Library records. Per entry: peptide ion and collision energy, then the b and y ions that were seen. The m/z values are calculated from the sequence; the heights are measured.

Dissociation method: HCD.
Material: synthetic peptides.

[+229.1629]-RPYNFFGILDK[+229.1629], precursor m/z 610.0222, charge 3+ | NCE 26
302.697 9 y3(2+)
359.239 3 y4(2+)
376.276 53 y1
380.719 6 b4(2+)
386.271 4 b1
454.253 16 b5(2+)
461.284 4 y6(2+)
491.303 74 y2
527.787 58 b6(2+)
556.298 38 b7(2+)
604.387 97 y3
612.840 100 b8(2+)
669.382 58 b9(2+)
717.471 11 y4
721.898 3 y10(2+)
726.896 76 b10(2+)
760.430 2 b4
774.492 45 y5
907.499 5 b5
921.561 9 y6
1054.567 5 b6
1111.589 7 b7
1224.673 7 b8

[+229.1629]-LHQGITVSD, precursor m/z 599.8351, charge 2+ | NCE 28
221.077 29 y2
320.145 6 y3
333.200 46 b4(2+)
343.254 4 b1
389.742 46 b5(2+)
421.193 6 y4
440.266 100 b6(2+)
480.313 23 b2
489.800 35 b7(2+)
533.316 33 b8(2+)
608.372 10 b3
665.393 15 b4
778.477 33 b5
879.525 10 b6
978.593 4 b7

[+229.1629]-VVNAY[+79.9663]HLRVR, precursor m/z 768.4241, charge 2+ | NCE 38
175.119 40 y1
274.187 22 y2
329.239 100 b1
428.307 35 b2
430.288 7 y3
497.241 11 b6(2+)
497.753 4 y7(2+)
542.350 21 b3
543.373 10 y4
554.774 5 y8(2+)
604.308 10 y9(2+)
613.387 16 b4
631.834 25 b8(2+)
680.431 12 y5
681.368 12 b9(2+)
856.417 9 b5
923.461 6 y6
993.476 9 b6
1108.541 11 y8
1207.610 17 y9

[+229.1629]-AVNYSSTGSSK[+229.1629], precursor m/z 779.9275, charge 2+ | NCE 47
301.207 100 b1
376.276 17 y1
400.276 36 b2
463.308 12 y2
514.319 41 b3
550.340 6 y3
607.361 10 y4
677.382 9 b4
708.409 6 y5
764.414 7 b5
795.441 5 y6
851.446 2 b6
882.473 5 y7
1045.536 3 y8
1096.547 2 b9

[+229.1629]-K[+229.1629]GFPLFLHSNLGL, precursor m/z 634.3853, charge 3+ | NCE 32
189.123 3 y2
294.218 2 b1(2+)
302.207 5 y3
322.728 2 b2(2+)
396.263 20 b3(2+)
444.789 2 b4(2+)
501.331 20 b5(2+)
503.282 2 y5
574.865 66 b6(2+)
631.407 100 b7(2+)
640.341 4 y6
699.937 14 b8(2+)
743.453 5 b9(2+)
800.474 3 b10(2+)
1110.631 1 y10
1148.723 2 b6
1261.807 4 b7

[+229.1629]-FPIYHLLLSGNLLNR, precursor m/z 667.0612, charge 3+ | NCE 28
175.119 3 y1
289.162 4 y2
377.239 3 b1
402.246 4 y3
443.759 4 y8(2+)
444.252 99 b5(2+)
500.301 4 y9(2+)
500.795 100 b6(2+)
515.330 2 y4
556.843 5 y10(2+)
557.337 77 b7(2+)
587.375 6 b3
613.879 34 b8(2+)
625.372 6 y11(2+)
629.373 4 y5
657.395 17 b9(2+)
685.905 2 b10(2+)
686.394 25 y6
706.904 1 y12(2+)
742.927 4 b11(2+)
750.439 28 b4
773.426 43 y7
799.469 4 b12(2+)
856.011 2 b13(2+)
886.510 36 y8
887.498 18 b5
913.032 1 b14(2+)
999.595 31 y9
1000.582 14 b6
1112.679 9 y10
1113.666 5 b7

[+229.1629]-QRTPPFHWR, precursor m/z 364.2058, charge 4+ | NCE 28
120.081 3 Imm-F
175.119 18 y1
249.632 38 y3(2+)
257.669 12 b2(2+)
280.482 1 y6(3+)
308.192 96 b3(2+)
356.719 22 b4(2+)
358.229 4 b1
361.198 100 y2
365.208 6 b7(3+)
371.693 8 y5(2+)
405.245 28 b5(2+)
420.219 15 y6(2+)
427.235 1 b8(3+)
478.779 85 b6(2+)
498.257 45 y3
547.309 4 b7(2+)
645.326 6 y4
742.378 4 y5

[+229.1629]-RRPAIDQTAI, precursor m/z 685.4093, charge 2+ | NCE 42
132.102 4 y1
203.139 4 y2
386.271 4 b1
412.277 10 b5(2+)
469.790 100 b6(2+)
533.820 7 b7(2+)
542.372 4 b2
584.343 6 b8(2+)
619.862 5 b9(2+)
828.446 1 y8
938.573 1 b6
984.547 2 y9

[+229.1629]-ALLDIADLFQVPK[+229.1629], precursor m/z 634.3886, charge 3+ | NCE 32
237.168 8 y2(2+)
376.276 9 y1
473.328 100 y2
527.375 3 b3
572.397 15 y3
642.402 20 b4
700.456 9 y4
755.486 9 b5
826.524 6 b6
847.524 4 y5
941.551 57 b7
1054.635 22 b8
1201.703 7 b9
1329.762 2 b10

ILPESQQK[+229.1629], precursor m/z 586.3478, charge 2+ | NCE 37
227.175 13 b2
376.276 58 y1
473.264 87 y6(2+)
504.334 63 y2
529.806 7 y7(2+)
632.393 30 y3
719.425 100 y4
848.468 36 y5
945.520 43 y6

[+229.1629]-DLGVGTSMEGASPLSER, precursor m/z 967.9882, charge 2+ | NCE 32
175.119 55 y1
304.162 8 y2
345.197 100 b1
391.194 9 y3
458.281 76 b2
504.278 2 y4
515.303 58 b3
601.330 28 y5
614.371 60 b4
671.393 21 b5
688.362 21 y6
759.400 7 y7
772.440 20 b6
816.421 65 y8
859.472 18 b7
945.464 23 y9
990.513 18 b8
1076.504 13 y10
1119.555 35 b9
1163.536 22 y11
1176.577 11 b10
1247.614 26 b11
1264.584 15 y12
1321.605 63 y13
1334.646 28 b12
1420.674 14 y14
1477.695 49 y15
1544.783 5 b14
1590.779 37 y16
1631.815 2 b15
1760.857 10 b16

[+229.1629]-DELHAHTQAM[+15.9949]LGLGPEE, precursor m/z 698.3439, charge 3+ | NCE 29
148.060 11 y1
277.103 8 y2
345.197 9 b1
362.695 3 b4(2+)
374.156 77 y3
398.214 2 b5(2+)
431.177 49 y4
466.743 9 b6(2+)
474.240 7 b2
517.267 20 b7(2+)
544.261 5 y5
581.296 31 b8(2+)
587.324 8 b3
601.283 5 y6
616.815 71 b9(2+)
690.332 86 b10(2+)
714.367 3 y7
724.383 16 b4
746.874 28 b11(2+)
775.385 100 b12(2+)
795.420 15 b5
831.927 30 b13(2+)
860.438 40 b14(2+)
932.479 7 b6
973.486 2 b16(2+)
1033.526 2 b7
1161.585 2 b8
1232.622 1 b9